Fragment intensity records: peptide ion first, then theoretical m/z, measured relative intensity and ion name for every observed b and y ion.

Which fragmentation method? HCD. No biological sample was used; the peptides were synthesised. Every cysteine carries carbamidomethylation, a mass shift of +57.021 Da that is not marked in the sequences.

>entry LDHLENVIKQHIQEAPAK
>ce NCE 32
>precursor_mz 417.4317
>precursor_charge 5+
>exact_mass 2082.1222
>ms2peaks
147.11 = 999 <y1>; 158.10 = 167 <y3^2>; 218.15 = 462 <y2>; 229.12 = 56 <b2>; 240.13 = 66 <b4^2>
258.14 = 51 <y5^2>; 315.20 = 956 <y3>; 366.18 = 516 <b3>; 386.24 = 248 <y4>; 447.25 = 48 <y8^2>
515.28 = 166 <y5>; 523.62 = 135 <b13^3>; 575.32 = 205 <y10^2>; 608.30 = 292 <b5>; 631.86 = 67 <y11^2>
643.34 = 231 <y6>; 664.36 = 281 <b11^2>; 720.90 = 65 <b12^2>; 722.35 = 286 <b6>; 756.43 = 45 <y7>
821.42 = 251 <b7>; 893.48 = 64 <y8>
$$$$

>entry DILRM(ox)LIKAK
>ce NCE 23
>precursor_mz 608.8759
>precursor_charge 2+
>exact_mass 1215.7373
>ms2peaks
147.11 = 488 <y1>; 218.15 = 591 <y2>; 229.12 = 685 <b2>; 342.20 = 679 <b3>; 346.24 = 299 <y3>
500.30 = 164 <b8^2>; 535.82 = 999 <b9^2>; 551.36 = 633 <y9^2>; 758.42 = 110 <b6>; 871.51 = 386 <b7>
999.60 = 534 <b8>
$$$$

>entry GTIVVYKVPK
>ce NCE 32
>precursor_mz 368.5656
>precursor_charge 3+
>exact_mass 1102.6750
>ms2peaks
147.11 = 248 <y1>; 159.08 = 207 <b2>; 236.17 = 7 <y4^2>; 244.17 = 999 <y2>; 272.16 = 15 <b3>
317.70 = 42 <y5^2>; 343.23 = 255 <y3>; 367.23 = 101 <y6^2>; 371.23 = 18 <b4>; 381.23 = 11 <b7^2>
416.77 = 86 <y7^2>; 471.33 = 116 <y4>; 473.31 = 54 <y8^2>; 634.39 = 381 <y5>; 733.46 = 242 <y6>
832.53 = 39 <y7>
$$$$

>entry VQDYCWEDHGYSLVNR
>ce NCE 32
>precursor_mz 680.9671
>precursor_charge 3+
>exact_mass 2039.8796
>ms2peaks
175.12 = 123 <y1>; 228.13 = 435 <b2>; 289.16 = 146 <y2>; 343.16 = 191 <b3>; 388.23 = 125 <y3>
473.25 = 161 <y8^2>; 501.31 = 79 <y4>; 530.76 = 111 <y9^2>; 588.35 = 283 <y5>; 595.28 = 128 <y10^2>
688.32 = 404 <y11^2>; 751.41 = 147 <y6>; 768.34 = 480 <y12^2>; 808.43 = 613 <y7>; 849.87 = 436 <y13^2>
907.38 = 999 <y14^2>; 945.49 = 330 <y8>; 971.41 = 90 <y15^2>; 1060.52 = 253 <y9>; 1189.56 = 190 <y10>
1375.64 = 130 <y11>; 1535.67 = 23 <y12>
$$$$

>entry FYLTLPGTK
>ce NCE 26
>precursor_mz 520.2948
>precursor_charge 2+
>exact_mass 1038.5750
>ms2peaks
147.11 = 6 <y1>; 248.16 = 2 <y2>; 305.18 = 7 <y3>; 311.14 = 422 <b2>; 365.23 = 21 <y7^2>
402.23 = 292 <y4>; 424.22 = 45 <b3>; 446.76 = 12 <y8^2>; 515.32 = 96 <y5>; 525.27 = 18 <b4>
616.37 = 400 <y6>; 729.45 = 999 <y7>; 892.51 = 143 <y8>
$$$$

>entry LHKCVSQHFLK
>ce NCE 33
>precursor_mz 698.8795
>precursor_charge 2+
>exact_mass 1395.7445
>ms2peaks
147.11 = 141 <y1>; 251.15 = 999 <b2>; 260.20 = 126 <y2>; 379.25 = 75 <b3>; 407.27 = 102 <y3>
495.75 = 59 <b8^2>; 544.32 = 97 <y4>; 569.28 = 332 <b9^2>; 573.81 = 174 <y9^2>; 625.83 = 143 <b10^2>
642.34 = 369 <y10^2>; 759.41 = 102 <y6>; 858.48 = 67 <y7>; 1018.51 = 478 <y8>; 1146.61 = 579 <y9>
$$$$

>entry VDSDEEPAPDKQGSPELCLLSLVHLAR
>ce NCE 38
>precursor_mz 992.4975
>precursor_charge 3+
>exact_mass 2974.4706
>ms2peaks
175.12 = 451 <y1>; 215.10 = 254 <b2>; 246.16 = 146 <y2>; 302.13 = 86 <b3>; 359.24 = 241 <y3>
417.16 = 140 <b4>; 496.30 = 500 <y4>; 595.37 = 269 <y5>; 675.25 = 85 <b6>; 708.45 = 282 <y6>
795.48 = 999 <y7>; 908.57 = 642 <y8>; 1021.65 = 361 <y9>; 1067.08 = 173 <y19^2>; 1181.68 = 396 <y10>
1294.77 = 212 <y11>; 1520.86 = 360 <y13>; 1664.92 = 202 <y15>
$$$$

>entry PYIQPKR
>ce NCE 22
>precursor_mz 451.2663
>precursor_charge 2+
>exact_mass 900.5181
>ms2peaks
175.12 = 223 <y1>; 261.12 = 642 <b2>; 321.21 = 152 <y5^2>; 374.21 = 90 <b3>; 400.27 = 331 <y3>
402.74 = 79 <y6^2>; 502.27 = 141 <b4>; 528.33 = 365 <y4>; 641.41 = 999 <y5>; 804.47 = 293 <y6>
$$$$

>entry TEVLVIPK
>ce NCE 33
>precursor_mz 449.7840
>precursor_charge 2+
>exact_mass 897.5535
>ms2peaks
147.11 = 107 <y1>; 231.10 = 706 <b2>; 244.17 = 999 <y2>; 285.20 = 11 <y5^2>; 330.17 = 131 <b3>
334.74 = 9 <y6^2>; 357.25 = 195 <y3>; 443.25 = 56 <b4>; 456.32 = 119 <y4>; 542.32 = 24 <b5>
569.40 = 200 <y5>; 668.47 = 342 <y6>; 797.51 = 41 <y7>
$$$$

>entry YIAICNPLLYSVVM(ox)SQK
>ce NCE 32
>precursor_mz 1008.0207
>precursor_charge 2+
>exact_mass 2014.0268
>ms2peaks
147.11 = 29 <y1>; 275.17 = 36 <y2>; 277.15 = 908 <b2>; 348.19 = 999 <b3>; 362.20 = 186 <y3>
461.28 = 96 <b4>; 509.24 = 252 <y4>; 608.31 = 290 <y5>; 621.31 = 29 <b5>; 640.85 = 62 <y11^2>
707.38 = 111 <y6>; 735.35 = 39 <b6>; 794.41 = 384 <y7>; 832.40 = 39 <b7>; 945.49 = 37 <b8>
957.47 = 518 <y8>; 1058.57 = 11 <b9>; 1070.56 = 232 <y9>; 1183.64 = 76 <y10>; 1280.69 = 586 <y11>
1394.73 = 175 <y12>; 1554.77 = 180 <y13>; 1667.85 = 34 <y14>; 1738.89 = 38 <y15>
$$$$